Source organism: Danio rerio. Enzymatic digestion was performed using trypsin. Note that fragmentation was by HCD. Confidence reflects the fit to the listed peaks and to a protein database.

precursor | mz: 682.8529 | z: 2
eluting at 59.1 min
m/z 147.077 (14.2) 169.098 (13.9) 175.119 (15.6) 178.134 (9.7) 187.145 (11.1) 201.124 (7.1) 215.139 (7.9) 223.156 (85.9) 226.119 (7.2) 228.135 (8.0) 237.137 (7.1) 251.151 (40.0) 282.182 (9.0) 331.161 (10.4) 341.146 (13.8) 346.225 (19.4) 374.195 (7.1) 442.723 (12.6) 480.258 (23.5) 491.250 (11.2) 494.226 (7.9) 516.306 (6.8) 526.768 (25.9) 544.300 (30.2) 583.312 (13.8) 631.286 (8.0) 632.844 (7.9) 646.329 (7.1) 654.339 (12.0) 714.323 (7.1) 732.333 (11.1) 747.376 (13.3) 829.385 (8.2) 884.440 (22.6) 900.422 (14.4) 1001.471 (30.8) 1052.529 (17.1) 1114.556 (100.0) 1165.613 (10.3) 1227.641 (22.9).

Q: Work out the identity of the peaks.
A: 175.12: y1, 480.26: y4, 829.39: y7, 900.42: y8, 1001.47: y9, 1114.56: y10, 1227.64: y11, 251.15: b2, 346.23: b3-H2O, 223.16: a2, 187.15: internal-LT-CO, 215.14: internal-LT

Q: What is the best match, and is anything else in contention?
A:
* HILTAAYDTGFR (near certain)

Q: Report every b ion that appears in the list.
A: b2.